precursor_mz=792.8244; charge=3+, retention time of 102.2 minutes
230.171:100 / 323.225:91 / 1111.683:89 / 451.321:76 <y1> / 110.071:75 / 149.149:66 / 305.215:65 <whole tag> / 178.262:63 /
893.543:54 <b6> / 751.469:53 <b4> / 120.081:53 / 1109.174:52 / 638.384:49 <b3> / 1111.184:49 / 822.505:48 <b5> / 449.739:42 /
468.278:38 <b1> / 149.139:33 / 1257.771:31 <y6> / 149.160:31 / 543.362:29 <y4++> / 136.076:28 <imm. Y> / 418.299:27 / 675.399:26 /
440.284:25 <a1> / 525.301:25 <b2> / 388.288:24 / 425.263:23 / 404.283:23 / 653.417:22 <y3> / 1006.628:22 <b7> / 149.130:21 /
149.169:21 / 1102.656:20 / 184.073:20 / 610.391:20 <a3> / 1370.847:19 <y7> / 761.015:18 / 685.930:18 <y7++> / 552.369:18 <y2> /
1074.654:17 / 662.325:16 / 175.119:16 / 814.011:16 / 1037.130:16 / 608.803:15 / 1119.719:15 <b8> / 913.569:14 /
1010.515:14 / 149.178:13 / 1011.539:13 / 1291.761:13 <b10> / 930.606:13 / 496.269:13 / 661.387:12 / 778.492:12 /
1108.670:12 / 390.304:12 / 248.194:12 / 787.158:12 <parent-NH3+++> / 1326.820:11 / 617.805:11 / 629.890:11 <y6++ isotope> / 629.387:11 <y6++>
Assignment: [TMTpro]-YGLLAAILGDK[TMTpro]TTK[TMTpro]
Estimated confidence: probable, 90%
Modified residues: a TMTpro tag on the N-terminus, a TMTpro tag on K11 and a TMTpro tag on K14
Monoisotopic mass: 2375.4610 Da
Intensity explained: 36%
Backbone bonds with an ion: 12 of 13
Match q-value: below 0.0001
Protein match: NADH dehydrogenase [ubiquinone] 1 alpha subcomplex subunit 10, mitochondrial (Ndufa10, Q99LC3)
Neutral mass: 2375.451 Da

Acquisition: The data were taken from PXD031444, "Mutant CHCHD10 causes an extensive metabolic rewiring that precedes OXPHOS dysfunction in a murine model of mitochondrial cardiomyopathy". The sample comes from Mus musculus. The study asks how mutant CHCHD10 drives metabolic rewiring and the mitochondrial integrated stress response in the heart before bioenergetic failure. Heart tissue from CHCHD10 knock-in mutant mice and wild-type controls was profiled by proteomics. Recorded for this sample: material: heart. Protein cleavage by trypsin. Acquisition details: instrument Orbitrap Fusion Lumos, fragmentation HCD.